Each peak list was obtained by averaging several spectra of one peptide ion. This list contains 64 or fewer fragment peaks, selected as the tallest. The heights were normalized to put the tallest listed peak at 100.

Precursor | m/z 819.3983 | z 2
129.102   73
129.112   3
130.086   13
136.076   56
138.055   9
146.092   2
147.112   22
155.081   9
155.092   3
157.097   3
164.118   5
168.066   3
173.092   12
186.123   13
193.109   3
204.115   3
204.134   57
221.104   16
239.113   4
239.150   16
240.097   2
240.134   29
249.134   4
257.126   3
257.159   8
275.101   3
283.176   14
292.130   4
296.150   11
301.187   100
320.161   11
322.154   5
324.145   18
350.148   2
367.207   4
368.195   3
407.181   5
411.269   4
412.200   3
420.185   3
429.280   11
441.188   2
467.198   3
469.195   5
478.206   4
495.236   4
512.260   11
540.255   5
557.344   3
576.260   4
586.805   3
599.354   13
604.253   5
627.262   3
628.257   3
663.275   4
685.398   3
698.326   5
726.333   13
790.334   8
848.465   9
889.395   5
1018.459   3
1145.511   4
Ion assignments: 129.102 -> a2, 130.086 -> y1-NH3, 136.076 -> Y immonium, 147.112 -> y1, 155.081 -> PG internal, 157.097 -> b2, 186.123 -> y2-H2O, 204.134 -> y2, 257.126 -> QQ internal, 257.159 -> QK internal, 283.176 -> y3-H2O, 292.130 -> YQ internal, 296.150 -> HW-CO internal, 301.187 -> y3, 320.161 -> b3, 322.154 -> WY-CO internal, 324.145 -> HW internal, 350.148 -> WY internal, 411.269 -> y4-H2O, 420.185 -> YQQ internal, 429.280 -> y4, 467.198 -> b4, 478.206 -> WYQ internal, 540.255 -> b5-CH4SO, 557.344 -> y5, 576.260 -> a5, 604.253 -> b5, 685.398 -> y6, 726.333 -> b6-CH4SO, 790.334 -> b6, 848.465 -> y7, 889.395 -> b7-CH4SO, 1145.511 -> b9-CH4SO
Candidate: VGYM[Oxidation]HWYQQKPGK
Assignment confidence: high
Modifications: oxidation on M4; Explained intensity: 73%; Backbone bonds with an ion: 11 of 12

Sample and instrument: Acquired with HCD fragmentation.